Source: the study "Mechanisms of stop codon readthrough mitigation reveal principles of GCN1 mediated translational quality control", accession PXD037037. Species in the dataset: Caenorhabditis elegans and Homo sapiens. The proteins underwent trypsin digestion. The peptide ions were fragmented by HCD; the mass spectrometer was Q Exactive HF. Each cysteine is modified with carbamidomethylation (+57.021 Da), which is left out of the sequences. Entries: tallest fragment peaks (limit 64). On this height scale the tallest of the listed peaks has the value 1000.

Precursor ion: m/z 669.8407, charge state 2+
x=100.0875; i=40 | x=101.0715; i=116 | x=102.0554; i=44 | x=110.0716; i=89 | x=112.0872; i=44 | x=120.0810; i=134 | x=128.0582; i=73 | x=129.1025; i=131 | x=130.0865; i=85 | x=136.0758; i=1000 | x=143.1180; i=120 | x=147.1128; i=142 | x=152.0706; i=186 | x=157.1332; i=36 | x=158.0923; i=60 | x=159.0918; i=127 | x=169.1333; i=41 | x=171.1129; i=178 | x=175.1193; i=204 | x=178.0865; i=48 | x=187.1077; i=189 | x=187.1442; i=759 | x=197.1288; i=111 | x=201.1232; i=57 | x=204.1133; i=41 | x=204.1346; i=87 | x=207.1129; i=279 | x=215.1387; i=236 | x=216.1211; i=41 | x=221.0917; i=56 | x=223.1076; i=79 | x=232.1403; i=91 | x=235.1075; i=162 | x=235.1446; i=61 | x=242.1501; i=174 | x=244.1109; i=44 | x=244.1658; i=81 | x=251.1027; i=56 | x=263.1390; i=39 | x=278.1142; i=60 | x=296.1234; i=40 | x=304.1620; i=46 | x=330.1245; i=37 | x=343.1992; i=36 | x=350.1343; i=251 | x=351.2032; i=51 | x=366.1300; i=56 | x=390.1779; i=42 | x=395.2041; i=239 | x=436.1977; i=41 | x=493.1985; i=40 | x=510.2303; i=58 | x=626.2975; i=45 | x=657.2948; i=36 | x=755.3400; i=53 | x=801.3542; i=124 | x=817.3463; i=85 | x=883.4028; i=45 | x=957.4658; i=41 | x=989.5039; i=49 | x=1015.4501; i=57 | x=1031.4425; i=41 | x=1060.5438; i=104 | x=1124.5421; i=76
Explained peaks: 147.11 (y1); 204.13 (y2); 351.20 (y3); 626.30 (y5); 755.34 (y6); 883.40 (y7); 1124.54 (y10); 215.14 (b2); 343.20 (b4); 129.10 (y1-H2O); 130.09 (y1-NH3); 187.11 (y2-NH3); 989.50 (y9-CH4SO); 1060.54 (y10-CH4SO); 197.13 (b2-H2O); 187.14 (a2); 242.15 (int. IAG); 101.07 (imm Q); 102.06 (imm E); 120.08 (imm F)
Best match: TIAGLQEM[Oxidation]QFGK
Confidence: 99%
PTMs: oxidation on M8
Elemental formula: C58H95N15O19S
Explained intensity: 37%
Cleavages seen: 8 of 11
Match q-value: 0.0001
Neutral mass: 1337.667 Da
Residues the ladder does not order: T1-I2, A3-G4, M8-Q9